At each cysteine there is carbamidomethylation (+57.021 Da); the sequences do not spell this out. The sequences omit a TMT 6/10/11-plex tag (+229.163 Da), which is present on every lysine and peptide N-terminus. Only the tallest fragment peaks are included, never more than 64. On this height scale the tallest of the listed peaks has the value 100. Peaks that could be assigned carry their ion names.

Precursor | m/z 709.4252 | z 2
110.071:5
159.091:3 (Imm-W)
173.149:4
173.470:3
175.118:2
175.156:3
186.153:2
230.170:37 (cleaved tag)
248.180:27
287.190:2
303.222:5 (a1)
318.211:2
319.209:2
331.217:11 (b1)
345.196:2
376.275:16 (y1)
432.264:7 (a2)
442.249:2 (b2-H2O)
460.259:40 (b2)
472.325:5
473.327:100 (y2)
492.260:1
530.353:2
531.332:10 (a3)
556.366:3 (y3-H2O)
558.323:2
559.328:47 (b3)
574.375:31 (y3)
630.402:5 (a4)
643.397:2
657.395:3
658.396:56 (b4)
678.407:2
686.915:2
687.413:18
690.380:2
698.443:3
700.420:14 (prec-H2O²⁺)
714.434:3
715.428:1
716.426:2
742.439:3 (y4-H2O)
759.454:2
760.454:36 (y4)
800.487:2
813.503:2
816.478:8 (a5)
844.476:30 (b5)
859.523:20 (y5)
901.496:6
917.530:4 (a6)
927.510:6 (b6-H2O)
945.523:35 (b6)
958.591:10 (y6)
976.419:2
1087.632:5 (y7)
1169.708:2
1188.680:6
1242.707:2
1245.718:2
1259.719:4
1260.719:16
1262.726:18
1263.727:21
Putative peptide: TEVVWTPK (prob. 99%)
PTMs: only the fixed ones
Precursor error: -1.7 ppm
Share of listed intensity explained: 74%
Backbone bonds with an ion: 7 of 7
Organism: Chaetomium thermophilum
Measured neutral mass: 1416.836 Da
Residues whose order the peaks leave open: none

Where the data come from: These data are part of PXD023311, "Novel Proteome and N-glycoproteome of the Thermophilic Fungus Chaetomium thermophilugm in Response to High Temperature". Sample: Thermochaetoides thermophila. Mycelium ground in liquid nitrogen, phenol extraction, trypsin digestion, TMT-10plex labelling, high-pH reversed-phase fractionation; HILIC glycopeptide enrichment with PNGase F deglycosylation; nanoLC-MS/MS data-dependent acquisition on Orbitrap. Recorded for this sample: strain: CGMCC 3.17990; material: mycelium; medium: CCM medium; time: 3 days growth; temperature: 30, 50 and 55 °C mixed in one TMT set; fraction: 10. Peptides were produced with trypsin as the protease. Instrument used: Q Exactive Plus. Fragmentation used: HCD.